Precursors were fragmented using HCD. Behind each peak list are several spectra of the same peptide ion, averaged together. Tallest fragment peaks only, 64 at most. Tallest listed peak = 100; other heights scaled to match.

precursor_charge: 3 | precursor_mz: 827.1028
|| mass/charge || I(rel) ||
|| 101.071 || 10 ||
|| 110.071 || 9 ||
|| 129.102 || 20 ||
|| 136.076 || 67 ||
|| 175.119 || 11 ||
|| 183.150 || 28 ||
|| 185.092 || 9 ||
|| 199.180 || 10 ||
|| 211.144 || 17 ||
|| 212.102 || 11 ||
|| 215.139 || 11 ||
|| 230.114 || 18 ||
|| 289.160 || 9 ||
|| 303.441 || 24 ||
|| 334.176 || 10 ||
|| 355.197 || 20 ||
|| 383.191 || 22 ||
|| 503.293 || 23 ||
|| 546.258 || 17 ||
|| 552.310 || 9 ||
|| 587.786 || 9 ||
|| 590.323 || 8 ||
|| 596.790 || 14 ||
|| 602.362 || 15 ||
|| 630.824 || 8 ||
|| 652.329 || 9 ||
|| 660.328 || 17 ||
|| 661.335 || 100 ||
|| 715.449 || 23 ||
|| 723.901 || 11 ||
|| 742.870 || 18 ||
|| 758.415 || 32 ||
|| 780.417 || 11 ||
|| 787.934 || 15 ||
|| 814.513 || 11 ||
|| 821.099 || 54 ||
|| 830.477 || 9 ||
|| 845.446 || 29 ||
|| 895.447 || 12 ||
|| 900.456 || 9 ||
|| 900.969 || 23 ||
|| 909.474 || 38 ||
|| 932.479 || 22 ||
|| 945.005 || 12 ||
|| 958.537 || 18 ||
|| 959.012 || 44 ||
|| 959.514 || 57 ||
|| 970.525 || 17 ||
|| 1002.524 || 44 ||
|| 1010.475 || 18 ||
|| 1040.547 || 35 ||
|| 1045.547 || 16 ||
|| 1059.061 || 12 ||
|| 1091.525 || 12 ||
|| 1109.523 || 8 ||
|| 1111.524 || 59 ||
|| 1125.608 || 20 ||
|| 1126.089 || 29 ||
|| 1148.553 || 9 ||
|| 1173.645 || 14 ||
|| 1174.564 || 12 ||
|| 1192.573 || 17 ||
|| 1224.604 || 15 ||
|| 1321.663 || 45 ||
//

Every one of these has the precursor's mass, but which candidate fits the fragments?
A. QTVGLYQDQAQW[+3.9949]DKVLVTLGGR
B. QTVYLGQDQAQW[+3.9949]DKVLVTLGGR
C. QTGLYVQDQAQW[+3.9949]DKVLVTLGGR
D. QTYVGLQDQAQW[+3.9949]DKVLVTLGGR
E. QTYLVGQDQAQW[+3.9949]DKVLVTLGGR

The peptide is QTGLYVQDQAQW[+3.9949]DKVLVTLGGR (C). Matched b and y ions stand at 12 for A, 12 for B, 14 for C, 12 for D and 12 for E.

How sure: 0.99
Fragment annotation:
- a1, 101.071
- Imm-Y, 136.076
- y1, 175.119
- b2-H2O, 212.102
- b2, 230.114
- y3, 289.160
- int(GLY), 334.176
- b4-NH3, 383.191
- y5, 503.293
- b5-NH3, 546.258
- y6, 602.362
- y7, 715.449
- y13^2, 723.901
- y14^2, 787.934
- y8, 814.513
- precursor-H2O^3, 821.099
- y15^2, 845.446
- y16-NH3^2, 900.969
- y16^2, 909.474
- y17^2, 959.012
- y17^2 13C, 959.514
- y18^2, 1040.547
- y20^2, 1125.608